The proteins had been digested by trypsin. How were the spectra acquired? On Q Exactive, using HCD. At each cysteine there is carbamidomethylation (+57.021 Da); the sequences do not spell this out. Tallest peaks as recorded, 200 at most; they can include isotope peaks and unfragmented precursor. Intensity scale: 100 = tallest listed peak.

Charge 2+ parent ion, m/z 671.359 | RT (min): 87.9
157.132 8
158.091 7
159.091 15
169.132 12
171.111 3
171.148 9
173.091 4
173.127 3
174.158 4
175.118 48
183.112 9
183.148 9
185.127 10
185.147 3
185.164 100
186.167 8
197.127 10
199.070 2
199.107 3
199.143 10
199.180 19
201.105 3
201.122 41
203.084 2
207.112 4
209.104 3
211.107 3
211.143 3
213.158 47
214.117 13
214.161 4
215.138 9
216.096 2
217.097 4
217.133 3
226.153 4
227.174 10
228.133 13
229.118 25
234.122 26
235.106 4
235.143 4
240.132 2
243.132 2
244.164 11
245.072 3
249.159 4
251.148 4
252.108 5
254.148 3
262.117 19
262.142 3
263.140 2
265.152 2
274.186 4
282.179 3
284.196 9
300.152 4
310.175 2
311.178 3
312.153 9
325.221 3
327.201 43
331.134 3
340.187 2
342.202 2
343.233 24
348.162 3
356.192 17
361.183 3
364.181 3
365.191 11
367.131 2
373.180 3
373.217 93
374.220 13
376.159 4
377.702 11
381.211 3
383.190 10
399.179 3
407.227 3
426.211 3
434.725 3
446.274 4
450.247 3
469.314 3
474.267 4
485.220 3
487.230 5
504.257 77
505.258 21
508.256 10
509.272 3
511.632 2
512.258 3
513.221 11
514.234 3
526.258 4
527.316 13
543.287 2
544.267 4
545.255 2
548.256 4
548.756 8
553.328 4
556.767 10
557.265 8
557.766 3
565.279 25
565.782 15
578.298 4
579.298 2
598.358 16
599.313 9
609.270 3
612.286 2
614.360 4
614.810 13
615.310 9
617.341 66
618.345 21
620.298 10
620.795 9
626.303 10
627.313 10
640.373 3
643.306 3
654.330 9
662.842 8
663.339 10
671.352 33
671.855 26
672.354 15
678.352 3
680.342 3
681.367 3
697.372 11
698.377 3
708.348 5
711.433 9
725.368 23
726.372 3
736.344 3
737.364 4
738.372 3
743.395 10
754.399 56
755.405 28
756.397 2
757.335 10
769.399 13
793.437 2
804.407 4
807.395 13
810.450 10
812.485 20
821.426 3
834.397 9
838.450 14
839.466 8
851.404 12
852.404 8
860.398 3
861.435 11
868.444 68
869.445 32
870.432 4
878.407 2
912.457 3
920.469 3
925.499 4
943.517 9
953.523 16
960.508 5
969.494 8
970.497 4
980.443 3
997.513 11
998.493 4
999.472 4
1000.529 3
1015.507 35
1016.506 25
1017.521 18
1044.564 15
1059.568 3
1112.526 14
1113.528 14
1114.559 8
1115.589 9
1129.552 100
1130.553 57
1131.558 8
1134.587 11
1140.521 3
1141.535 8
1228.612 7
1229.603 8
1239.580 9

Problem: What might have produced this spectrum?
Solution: {"LVNFNHLMPTR": 0.99}

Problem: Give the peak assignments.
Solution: y1-NH3 (158.091) | internal-PT-CO (171.111) | y1 (175.118) | a2 (185.164) | a2 M+1 (186.167) | internal-PT (199.107) | b2 (213.158) | internal-VN (214.117) | b2 M+1 (214.161) | internal-NF-CO (234.122) | internal-HL (251.148) | internal-NH (252.108) | internal-NF (262.117) | b3-NH3 (310.175) | b3 (327.201) | y3-NH3 (356.192) | internal-VNF (361.183) | internal-NHL (365.191) | y3 (373.217) | y3 M+1 (374.220) | internal-NFN (376.159) | y6++ (377.702) | y7-NH3++ (426.211) | y7++ (434.725) | a4 (446.274) | b4 (474.267) | y4-NH3 (487.230) | y4 (504.257) | y4 M+1 (505.258) | y8++ (508.256) | internal-FNHL (512.258) | internal-NFNH (513.221) | y9-NH3++ (556.767) | y9-NH3++ M+1 (557.265) | y9-NH3++ M+2 (557.766) | y9++ (565.279) | y9++ M+1 (565.782) | y10++ (614.810) | y10++ M+1 (615.310) | y5 (617.341) | y5 M+1 (618.345) | precursor-NH3++ (662.842) | precursor-NH3++ M+1 (663.339) | precursor++ (671.352) | precursor++ M+1 (671.855) | precursor++ M+2 (672.354) | a6 (697.372) | a6 M+1 (698.377) | b6-NH3 (708.348) | b6 (725.368) | b6 M+1 (726.372) | y6 (754.399) | y6 M+1 (755.405) | b7-NH3 (821.426) | b7 (838.450) | y7 (868.444) | y7 M+1 (869.445) | b8 (969.494) | b8 M+1 (970.497) | y8 (1015.507) | y8 M+1 (1016.506) | y9-NH3 (1112.526) | y9-NH3 M+1 (1113.528) | y9 (1129.552) | y9 M+1 (1130.553) | y9 M+2 (1131.558) | y10 (1228.612)